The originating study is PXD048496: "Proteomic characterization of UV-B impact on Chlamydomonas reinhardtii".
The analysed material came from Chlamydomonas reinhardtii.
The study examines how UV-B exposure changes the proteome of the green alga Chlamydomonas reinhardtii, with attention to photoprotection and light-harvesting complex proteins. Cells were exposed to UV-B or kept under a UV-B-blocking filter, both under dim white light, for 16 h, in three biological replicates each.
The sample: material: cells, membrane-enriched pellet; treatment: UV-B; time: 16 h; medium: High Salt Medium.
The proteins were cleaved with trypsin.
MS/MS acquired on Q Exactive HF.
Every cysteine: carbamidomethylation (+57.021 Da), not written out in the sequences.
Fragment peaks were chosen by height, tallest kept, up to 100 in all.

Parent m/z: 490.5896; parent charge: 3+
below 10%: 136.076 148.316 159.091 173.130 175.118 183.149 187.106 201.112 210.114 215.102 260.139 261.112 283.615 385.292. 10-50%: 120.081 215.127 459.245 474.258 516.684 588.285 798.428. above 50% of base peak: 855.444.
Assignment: VDLTWGPLEFHR 99%
Elemental formula: C69H100N18O18
Calculated monoisotopic mass: 1468.7463 Da
Mass error: +0.5 ppm
Intensity explained: 73%
Bond coverage: 6 of 11
Protein: Pyruvate kinase (CHLRE_06g280950v5, A0A2K3DPM5)
Protein positions: 57-68
Species: Chlamydomonas reinhardtii
Ions assigned: 175.118 is y1, 459.245 is y3, 588.285 is y4, 798.428 is y6, 855.444 is y7, 215.102 is b2, 187.106 is a2, 120.081 is imm F, 159.091 is imm W